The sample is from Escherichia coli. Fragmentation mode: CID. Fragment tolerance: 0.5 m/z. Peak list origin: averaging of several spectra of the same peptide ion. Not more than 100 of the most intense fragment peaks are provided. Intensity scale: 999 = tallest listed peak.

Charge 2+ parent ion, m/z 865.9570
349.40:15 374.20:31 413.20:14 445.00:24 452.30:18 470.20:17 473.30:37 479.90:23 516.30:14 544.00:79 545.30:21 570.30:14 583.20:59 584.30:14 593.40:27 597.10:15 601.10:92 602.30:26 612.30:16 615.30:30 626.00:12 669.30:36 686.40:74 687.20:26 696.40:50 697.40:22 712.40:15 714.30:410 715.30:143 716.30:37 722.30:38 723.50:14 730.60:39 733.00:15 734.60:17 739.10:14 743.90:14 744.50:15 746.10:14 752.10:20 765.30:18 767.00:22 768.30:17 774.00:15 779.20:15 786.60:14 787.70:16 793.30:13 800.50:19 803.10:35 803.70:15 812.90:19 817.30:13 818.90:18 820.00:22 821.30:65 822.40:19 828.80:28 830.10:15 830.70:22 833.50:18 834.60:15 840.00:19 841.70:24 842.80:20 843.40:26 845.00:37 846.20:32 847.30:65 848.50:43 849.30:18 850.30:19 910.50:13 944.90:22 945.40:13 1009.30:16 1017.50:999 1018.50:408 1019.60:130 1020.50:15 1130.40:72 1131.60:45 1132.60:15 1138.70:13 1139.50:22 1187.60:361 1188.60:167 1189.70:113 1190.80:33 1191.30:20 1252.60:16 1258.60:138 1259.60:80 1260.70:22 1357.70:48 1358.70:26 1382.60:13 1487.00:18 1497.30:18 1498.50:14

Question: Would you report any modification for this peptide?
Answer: Negative.

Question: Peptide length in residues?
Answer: The peptide has 16 residues.

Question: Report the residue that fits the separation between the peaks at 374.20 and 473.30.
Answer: The observed gap, 99.10, agrees with the residue mass of valine (V), 99.07.

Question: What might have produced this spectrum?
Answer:
  MIEVAGIPVVELMDSK: 99%

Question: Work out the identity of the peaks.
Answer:
374.20: b3
473.30: b4
583.20: b6-H2O
584.30: b6-H2O isotope
601.10: b6
686.40: a7
696.40: b7-H2O
697.40: b7-H2O isotope
714.30: b7
715.30: b7 isotope
722.30: y6
821.30: y7
822.40: y7 isotope
1017.50: y9
1018.50: y9 isotope
1187.60: y11
1188.60: y11 isotope
1258.60: y12
1259.60: y12 isotope
1357.70: y13
1358.70: y13 isotope